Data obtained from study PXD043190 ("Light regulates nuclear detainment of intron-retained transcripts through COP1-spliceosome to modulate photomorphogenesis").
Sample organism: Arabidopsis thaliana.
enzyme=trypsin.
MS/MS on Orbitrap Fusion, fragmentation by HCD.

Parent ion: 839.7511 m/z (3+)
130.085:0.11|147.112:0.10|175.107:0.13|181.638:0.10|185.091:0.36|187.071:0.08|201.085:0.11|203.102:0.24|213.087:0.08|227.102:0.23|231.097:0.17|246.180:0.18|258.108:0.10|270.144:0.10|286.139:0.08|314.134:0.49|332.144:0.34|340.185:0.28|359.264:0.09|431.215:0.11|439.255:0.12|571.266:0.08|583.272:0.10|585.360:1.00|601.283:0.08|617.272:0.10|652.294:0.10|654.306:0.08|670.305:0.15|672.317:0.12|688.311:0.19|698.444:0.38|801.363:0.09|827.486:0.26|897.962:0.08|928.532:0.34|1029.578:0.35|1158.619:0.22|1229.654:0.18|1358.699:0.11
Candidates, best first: {"TTEVGEAPATTTEAETTELPEIVK": 0.99}
Mods: none; Calculated monoisotopic mass: 2516.2381 Da; Explained intensity: 90%; Order taken from the database: G5-E6, P8-T12, P20-E21
Matched peaks: 147.112 = y1+ | 246.180 = y2+ | 359.264 = y3+ | 585.360 = y5+ | 698.444 = y6+ | 827.486 = y7+ | 928.532 = y8+ | 1029.578 = y9+ | 1158.619 = y10+ | 1229.654 = y11+ | 1358.699 = y12+ | 203.102 = b2+ | 332.144 = b3+ | 431.215 = b4+ | 617.272 = b6+ | 688.311 = b7+ | 130.085 = y1-NH3+ | 185.091 = b2-H2O+ | 314.134 = b3-H2O+ | 670.305 = b7-H2O+ | 175.107 = a2+ | 187.071 = int GE | 201.085 = int EA | 213.087 = int TE-H2O | 227.102 = int PE | 231.097 = int TE | 258.108 = int GEA | 270.144 = int PAT | 286.139 = int EVG | 340.185 = int ELP | 439.255 = int PEIV | 601.283 = int PATTTE